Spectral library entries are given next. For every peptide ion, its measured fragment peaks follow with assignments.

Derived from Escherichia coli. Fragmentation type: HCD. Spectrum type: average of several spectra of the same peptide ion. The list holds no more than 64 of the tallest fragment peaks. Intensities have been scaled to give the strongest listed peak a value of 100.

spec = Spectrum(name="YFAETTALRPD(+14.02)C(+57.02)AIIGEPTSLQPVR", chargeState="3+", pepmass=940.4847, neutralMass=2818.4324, mass=np.array([804.377, 932.936, 1607.750, 1283.567, 897.518, 1083.580, 983.461, 1168.543, 212.103, 283.144, 1054.508, 248.139, 820.398, 447.231, 1249.601, 1510.695, 1255.161, 1196.658, 893.422, 231.113, 311.138, 440.212, 689.357, 922.484, 560.317, 883.391, 325.187, 1129.594, 276.134, 230.128, 1422.828, 300.157, 1053.534, 1155.129, 1368.634, 931.474, 877.908, 795.866, 449.261, 1026.544, 625.300, 371.237, 258.128, 583.293, 470.202, 1219.641, 608.262, 795.378, 371.198, 931.961, 1128.586, 1104.598, 1397.694, 756.356, 229.118, 242.150, 1018.530, 1160.574, 1266.569, 288.203, 353.181, 755.849, 382.176, 201.123]), abundance=np.array([100, 88, 87, 74, 60, 49, 48, 40, 36, 34, 33, 32, 29, 25, 25, 25, 23, 22, 20, 19, 19, 18, 18, 18, 17, 15, 14, 14, 14, 13, 13, 13, 12, 12, 12, 12, 11, 11, 11, 11, 10, 10, 10, 10, 10, 10, 9, 9, 9, 9, 9, 9, 9, 9, 9, 9, 8, 8, 8, 8, 8, 8, 8, 8]), ann=["", "", "", "", "y_8", "y_10", "", "", "", "a_2", "", "", "", "", "", "b_13", "y_23(2+)", "y_11", "", "", "b_2", "", "", "", "", "", "int. QPV", "", "", "", "", "int. IGE", "b_9", "y_21(2+)", "", "", "", "", "y_8(2+)", "y_9", "", "y_3", "", "", "", "y_22(2+)", "", "", "", "", "", "y_20(2+)", "", "b_13(2+) M+1", "", "", "y_18(2+)", "", "", "", "", "b_13(2+)", "b_3", ""])
Estimated confidence: high

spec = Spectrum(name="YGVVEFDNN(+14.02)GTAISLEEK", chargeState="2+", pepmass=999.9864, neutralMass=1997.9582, mass=np.array([605.317, 320.162, 947.508, 1240.657, 1451.708, 221.093, 1580.746, 244.130, 1304.641, 1189.612, 344.183, 789.437, 229.156, 229.119, 387.189, 718.400, 212.104, 588.305, 428.216, 968.000, 391.236, 276.157, 405.200, 518.284, 545.259, 1679.813, 230.115, 449.206, 1075.562, 258.146, 1563.721, 1058.538, 275.140, 183.150, 226.120, 147.113, 758.414, 227.104, 419.230, 175.120, 1562.733, 341.184, 1434.686, 314.172, 982.475, 890.485, 256.167, 211.145, 520.279, 548.274, 215.140, 755.376, 171.151, 376.188, 385.211, 546.246]), abundance=np.array([100, 96, 74, 65, 60, 56, 55, 54, 48, 38, 37, 26, 25, 25, 24, 23, 22, 22, 21, 21, 21, 20, 19, 18, 17, 17, 17, 17, 17, 16, 16, 16, 16, 15, 15, 15, 15, 15, 15, 13, 13, 13, 13, 12, 12, 12, 12, 11, 11, 11, 11, 10, 9, 9, 9, 9]), ann=["y_5", "b_3", "y_9", "", "y_13", "b_2", "y_14", "", "y_12", "y_11", "", "y_7", "", "int. VE", "y_3-H2O", "y_6", "int. GTA-H2O", "", "", "", "a_4", "y_2", "y_3", "y_4", "", "y_15", "int. GTA", "", "y_10", "y_2-H2O", "y_14-NH3", "y_10-NH3", "", "", "", "y_1", "", "", "b_4", "", "y_14-H2O", "", "y_13-NH3", "", "", "y_8", "int. GVV", "", "a_5", "b_5", "", "", "", "int. VEF", "int. GVVE", ""])
Estimated confidence: very high

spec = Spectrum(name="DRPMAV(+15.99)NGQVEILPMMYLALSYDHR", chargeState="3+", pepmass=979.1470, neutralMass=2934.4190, mass=np.array([1496.703, 312.178, 1224.660, 1152.659, 1213.563, 607.287, 861.426, 1439.727, 909.997, 542.765, 1080.922, 974.506, 354.140, 985.456, 1137.564, 1057.267, 677.298, 1057.579, 493.229, 1268.627, 1326.660, 699.385, 1375.736, 243.135, 790.383, 1126.277, 467.224, 900.455, 1056.916, 1236.191, 1049.562, 300.155, 1216.680, 1179.667, 800.367, 686.332, 1610.763, 1327.634, 580.308, 1376.711, 1423.739, 408.195, 1149.568, 215.139, 277.155, 1084.518, 249.160, 1180.127, 725.375, 209.103, 360.141, 598.771, 966.513, 1154.651, 429.199, 1380.579, 1493.663, 229.119, 970.503, 590.269, 1609.775, 1095.559, 229.099, 1314.658]), abundance=np.array([100, 58, 50, 49, 39, 36, 36, 36, 29, 29, 29, 28, 26, 26, 23, 22, 22, 21, 21, 21, 21, 19, 19, 19, 19, 19, 19, 18, 18, 18, 18, 17, 17, 17, 16, 15, 15, 15, 15, 15, 14, 14, 14, 14, 14, 13, 13, 13, 13, 13, 12, 12, 12, 12, 12, 12, 12, 12, 12, 12, 12, 11, 11, 11]), ann=["y_12", "y_2", "", "", "b_11", "b_11(2+)", "y_7", "b_13", "", "b_10(2+)", "", "y_8", "", "b_9", "y_9", "", "y_5", "", "b_9(2+)", "y_10", "b_12", "", "", "int. EI", "y_6", "", "", "", "", "", "", "", "", "", "b_7", "b_6", "y_13 M+1", "", "", "", "", "int. MYL", "", "int. EI-CO", "int. YL", "b_10", "int. YL-CO", "", "", "", "int. PMM", "b_11-NH3(2+)", "", "", "b_8(2+)", "", "", "int. VE", "", "y_4", "y_13", "", "int. PM", ""])
Estimated confidence: very high